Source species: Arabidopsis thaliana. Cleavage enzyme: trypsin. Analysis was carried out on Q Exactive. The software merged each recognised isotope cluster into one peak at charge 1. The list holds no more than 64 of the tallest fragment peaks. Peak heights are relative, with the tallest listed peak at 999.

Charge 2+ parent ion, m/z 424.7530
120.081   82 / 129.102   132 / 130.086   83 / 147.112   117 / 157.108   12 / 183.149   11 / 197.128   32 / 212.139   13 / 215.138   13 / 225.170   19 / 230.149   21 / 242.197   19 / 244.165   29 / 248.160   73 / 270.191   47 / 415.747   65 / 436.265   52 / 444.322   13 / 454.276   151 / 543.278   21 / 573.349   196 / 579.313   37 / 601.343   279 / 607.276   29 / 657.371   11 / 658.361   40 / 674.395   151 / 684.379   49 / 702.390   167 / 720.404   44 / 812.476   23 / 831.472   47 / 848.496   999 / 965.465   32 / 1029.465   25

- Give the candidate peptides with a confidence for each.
  RIPSFTK
How sure: 0.90
Runners-up: RLPSFTK, probability 0.05
I/L variants: identical fragment masses.

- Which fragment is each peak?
  147.11 = y(1), 248.16 = y(2), 579.31 = y(5), 270.19 = b(2), 454.28 = b(4), 601.34 = b(5), 702.39 = b(6), 129.10 = y(1)-18, 130.09 = y(1)-17, 230.15 = y(2)-18, 436.27 = b(4)-18, 684.38 = b(6)-18, 242.20 = a(2), 573.35 = a(5), 674.40 = a(6), 415.75 = precursor-18^2, 848.50 = precursor, 120.08 = immonium F